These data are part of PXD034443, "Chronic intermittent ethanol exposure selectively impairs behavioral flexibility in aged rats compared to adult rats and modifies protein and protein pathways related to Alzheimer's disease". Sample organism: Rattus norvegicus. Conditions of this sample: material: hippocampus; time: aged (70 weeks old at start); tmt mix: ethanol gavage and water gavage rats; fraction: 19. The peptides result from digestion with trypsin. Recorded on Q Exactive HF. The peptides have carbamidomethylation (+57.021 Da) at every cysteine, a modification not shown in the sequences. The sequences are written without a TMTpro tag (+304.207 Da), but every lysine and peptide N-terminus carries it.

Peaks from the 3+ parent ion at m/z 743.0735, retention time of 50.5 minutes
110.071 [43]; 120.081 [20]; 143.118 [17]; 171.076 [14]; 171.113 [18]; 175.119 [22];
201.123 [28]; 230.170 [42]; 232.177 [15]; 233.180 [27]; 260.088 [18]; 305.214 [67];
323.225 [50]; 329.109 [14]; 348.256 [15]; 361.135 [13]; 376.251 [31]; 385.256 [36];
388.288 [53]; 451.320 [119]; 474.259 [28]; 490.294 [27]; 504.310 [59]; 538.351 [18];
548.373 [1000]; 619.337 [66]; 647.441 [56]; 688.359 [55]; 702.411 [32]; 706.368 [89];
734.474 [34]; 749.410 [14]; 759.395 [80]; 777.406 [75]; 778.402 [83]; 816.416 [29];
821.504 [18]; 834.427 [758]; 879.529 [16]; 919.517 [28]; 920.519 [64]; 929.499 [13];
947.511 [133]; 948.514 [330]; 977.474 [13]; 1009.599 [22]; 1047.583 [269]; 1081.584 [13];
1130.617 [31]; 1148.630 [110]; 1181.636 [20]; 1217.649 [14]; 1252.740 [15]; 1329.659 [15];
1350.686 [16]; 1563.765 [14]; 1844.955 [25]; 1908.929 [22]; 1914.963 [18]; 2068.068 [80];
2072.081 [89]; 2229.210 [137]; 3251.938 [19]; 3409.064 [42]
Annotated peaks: 451.32 y(1), 548.37 y(2), 647.44 y(3), 734.47 y(4), 821.50 y(5), 1181.64 y(9), 490.29 b(2), 619.34 b(3), 706.37 b(4), 777.41 b(5), 834.43 b(6), 947.51 b(7), 688.36 b(4)-H2O, 759.40 b(5)-H2O, 816.42 b(6)-H2O, 929.50 b(7)-H2O, 749.41 a(5), 919.52 a(7), 143.12 int(GI-CO), 171.11 int(GI), 201.12 int(VT), 260.09 int(SDG), 361.14 int(TSDG), 305.21 intact tag
Proposed sequence: GQESAGIVTSDGSSVPK - 99%
Modified residues: only the fixed ones
Error: -0.1 ppm
Bonds covered: 12 of 16
Protein match: Amidophosphoribosyltransferase (Ppat, P35433)
Position in protein: 44-60